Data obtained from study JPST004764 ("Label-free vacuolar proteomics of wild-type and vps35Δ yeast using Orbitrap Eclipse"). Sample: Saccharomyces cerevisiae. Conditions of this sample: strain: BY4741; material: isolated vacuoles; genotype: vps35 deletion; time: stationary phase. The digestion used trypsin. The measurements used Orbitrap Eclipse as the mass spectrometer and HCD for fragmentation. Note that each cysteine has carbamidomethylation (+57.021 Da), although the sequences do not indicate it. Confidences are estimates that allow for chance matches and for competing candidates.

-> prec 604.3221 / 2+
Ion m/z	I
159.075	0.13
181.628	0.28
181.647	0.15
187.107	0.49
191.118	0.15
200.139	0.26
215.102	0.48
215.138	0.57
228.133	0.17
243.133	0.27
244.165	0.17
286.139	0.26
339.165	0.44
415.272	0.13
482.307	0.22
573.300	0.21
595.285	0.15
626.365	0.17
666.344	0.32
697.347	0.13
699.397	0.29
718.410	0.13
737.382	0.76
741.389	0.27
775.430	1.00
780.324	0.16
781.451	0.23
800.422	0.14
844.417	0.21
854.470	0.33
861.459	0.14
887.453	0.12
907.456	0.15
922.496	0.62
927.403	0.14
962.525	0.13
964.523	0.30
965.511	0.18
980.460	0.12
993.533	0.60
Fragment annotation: {"y6": 718.410, "y7": 775.430, "y8": 922.496, "y9": 993.533, "b2": 215.102, "b3": 286.139, "a2": 187.107}
Assignment: DVAFGSELTIR [probable]
Modified residues: none
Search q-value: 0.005
From protein: Dolichyl-phosphate-mannose--protein mannosyltransferase 6 (PMT6, P42934)
Position in protein: 342-352
Precursor neutral mass: 1206.630 Da
Order not fixed by the main ion series: D1-V2, S6-R11